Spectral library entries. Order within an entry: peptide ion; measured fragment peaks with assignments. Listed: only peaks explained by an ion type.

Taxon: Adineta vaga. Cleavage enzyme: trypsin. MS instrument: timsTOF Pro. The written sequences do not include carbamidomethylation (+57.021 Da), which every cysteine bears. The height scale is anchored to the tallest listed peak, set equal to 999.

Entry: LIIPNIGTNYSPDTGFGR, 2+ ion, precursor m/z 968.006
227.1755   25 b2
325.1865   24 internal IPN
340.2585   45 b3
382.2081   19 internal PNIG
386.2057   16 internal NIGT
437.3136   11 b4
438.2725   49 internal IIPN
537.2782   83 y5
551.3546   62 b5
636.4406   10 a6
647.4177   21 b6-NH3
652.3004   13 y6
664.4401   119 b6
721.4542   14 b7
732.3314   18 y7-NH3
749.3552   160 y7
789.3669   27 y15-H2O^2
789.8696   70 y15-NH3^2
798.3763   999 y15^2
804.4973   15 b8-H2O
822.5048   36 b8
836.3897   107 y8
846.4091   13 y16-NH3^2
854.9191   166 y16^2
855.4211   215 y16^2 isotope
936.5572   11 b9
959.0027   22 p-H2O^2
959.4967   47 p-NH3^2
999.4554   45 y9
1099.6143   15 b10
1113.4950   47 y10
1186.6508   16 b11
1214.5460   33 y11
1253.5660   18 y12-H2O
1271.5634   115 y12
1498.7008   11 y14
1595.7439   53 y15
Confidence: 0.99

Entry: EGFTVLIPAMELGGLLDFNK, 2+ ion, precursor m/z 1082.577
314.2064   35 internal TVL
334.1411   56 b3
417.1779   137 b4-H2O
435.1866   100 b4
506.2608   89 a5
516.2473   412 b5-H2O
523.2538   78 y4
534.2565   223 b5
619.3470   231 a6
629.3314   512 b6-H2O
636.3402   43 y5
647.3405   999 b6
732.4279   251 a7
742.4137   559 b7-H2O
749.4164   45 y6
760.4252   983 b7
806.4436   35 y7
857.4711   34 b8
863.4595   137 y8
928.5169   35 b9
976.5438   78 y9
1105.5901   83 y10
1307.6689   36 y12
1404.7151   594 y13
1517.7941   40 y14
Confidence: 0.99

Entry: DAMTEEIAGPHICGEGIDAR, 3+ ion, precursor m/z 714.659
246.1548   131 y2
318.1125   260 b3
360.1390   122 internal TEE
401.1505   191 b4-H2O
405.2282   90 internal GPHI
531.2883   153 y5
548.1997   100 b5
564.2601   113 y10^2
641.3044   581 y12^2
659.2413   82 b6-H2O
676.8235   693 y13^2
677.2487   106 b6
708.6575   252 p-H2O^3
708.9898   386 p-NH3^3
733.3649   338 y14^2
797.8885   638 y15^2
862.4104   860 y16^2
877.3858   246 y8
903.9264   113 y17-H2O^2
912.9357   999 y17^2
978.4455   147 y18^2
978.9506   284 y18^2 isotope
990.4762   116 y9
Confidence: 0.99

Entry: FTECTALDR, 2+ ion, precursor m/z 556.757
249.1230   86 b2
403.2335   72 y3
474.2663   177 y4
575.3143   551 y5
718.3287   43 y6-NH3
735.3479   878 y6
846.3831   58 y7-H2O
847.3856   59 y7-H2O isotope
864.3891   999 y7
947.4235   49 y8-H2O
965.4371   305 y8
Confidence: 0.99